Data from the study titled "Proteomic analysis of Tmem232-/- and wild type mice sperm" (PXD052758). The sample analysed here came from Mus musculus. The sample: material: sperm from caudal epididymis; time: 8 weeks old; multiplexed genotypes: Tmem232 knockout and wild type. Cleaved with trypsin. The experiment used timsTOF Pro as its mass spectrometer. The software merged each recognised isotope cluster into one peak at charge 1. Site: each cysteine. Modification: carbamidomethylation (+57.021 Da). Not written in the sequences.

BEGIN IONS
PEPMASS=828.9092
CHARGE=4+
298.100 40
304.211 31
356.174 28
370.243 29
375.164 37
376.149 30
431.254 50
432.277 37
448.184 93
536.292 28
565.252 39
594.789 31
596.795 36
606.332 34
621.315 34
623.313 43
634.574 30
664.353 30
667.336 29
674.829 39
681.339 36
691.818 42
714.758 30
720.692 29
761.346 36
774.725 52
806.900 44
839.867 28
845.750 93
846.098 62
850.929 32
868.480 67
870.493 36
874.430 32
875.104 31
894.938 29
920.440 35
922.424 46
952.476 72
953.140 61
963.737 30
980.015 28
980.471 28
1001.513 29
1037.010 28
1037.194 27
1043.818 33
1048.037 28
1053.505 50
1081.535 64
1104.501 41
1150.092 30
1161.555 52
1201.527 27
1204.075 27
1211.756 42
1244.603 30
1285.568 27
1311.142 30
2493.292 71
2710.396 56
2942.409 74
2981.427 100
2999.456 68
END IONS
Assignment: ALEGSFSSPNYPKPHPELAYCVWHIQ(+0.98)VGK (65%)
Measured neutral mass: 3311.608 Da
Matched peaks: y7 at 868.480, y11^2+ at 681.339, y14^2+ at 850.929, y22^2+ at 1311.142, y22^3+ at 874.430, y24^3+ at 952.476, y25 at 2942.409, y26 at 2999.456, b15^2+ at 806.900, y26-H2O at 2981.427, b8-H2O at 761.346